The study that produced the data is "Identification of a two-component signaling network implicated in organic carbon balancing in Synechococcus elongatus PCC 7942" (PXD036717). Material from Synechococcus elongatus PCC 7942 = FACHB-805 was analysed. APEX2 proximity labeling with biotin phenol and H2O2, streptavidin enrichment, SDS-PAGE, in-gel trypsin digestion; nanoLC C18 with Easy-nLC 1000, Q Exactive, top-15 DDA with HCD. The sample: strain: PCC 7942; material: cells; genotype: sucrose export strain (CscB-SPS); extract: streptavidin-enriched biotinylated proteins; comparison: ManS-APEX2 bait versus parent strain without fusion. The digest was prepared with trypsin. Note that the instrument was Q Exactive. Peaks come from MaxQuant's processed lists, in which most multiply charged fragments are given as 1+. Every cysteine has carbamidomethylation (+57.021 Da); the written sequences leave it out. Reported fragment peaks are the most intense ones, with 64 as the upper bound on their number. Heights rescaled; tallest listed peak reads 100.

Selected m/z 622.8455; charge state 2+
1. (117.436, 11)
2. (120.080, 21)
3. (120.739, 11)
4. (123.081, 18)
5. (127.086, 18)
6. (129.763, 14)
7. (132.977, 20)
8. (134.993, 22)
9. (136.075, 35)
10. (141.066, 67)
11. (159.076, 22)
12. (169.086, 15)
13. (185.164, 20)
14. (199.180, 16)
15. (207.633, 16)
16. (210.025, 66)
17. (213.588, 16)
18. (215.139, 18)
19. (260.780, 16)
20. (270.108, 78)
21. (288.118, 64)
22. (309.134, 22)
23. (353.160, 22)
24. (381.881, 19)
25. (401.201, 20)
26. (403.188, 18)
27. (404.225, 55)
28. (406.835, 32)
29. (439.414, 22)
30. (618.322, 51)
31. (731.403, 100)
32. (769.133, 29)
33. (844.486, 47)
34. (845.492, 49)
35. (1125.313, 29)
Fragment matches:
y4	404.225
y6 +VD	618.322
y7 +L	731.403
y8 +L	844.486
b2 +GT	159.076
b3 +E	288.118
b4 +L	401.201
b2-H2O	141.066
b3-H2O	270.108
y8 iso1	845.492
Call: GTELLLVDTAGR (99%)
Mods: none
Formula: C53H93N15O19
Monoisotopic mass: 1243.6772 Da
Precursor error: -0.6 ppm
Bonds covered: 6 of 11
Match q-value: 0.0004
From protein: Signal recognition particle receptor FtsY (ftsY, Q31KB7)
Species: Synechococcus elongatus
Measured neutral mass: 1243.676 Da
Residues whose order the peaks leave open: G1-T2, V7-D8, T9-R12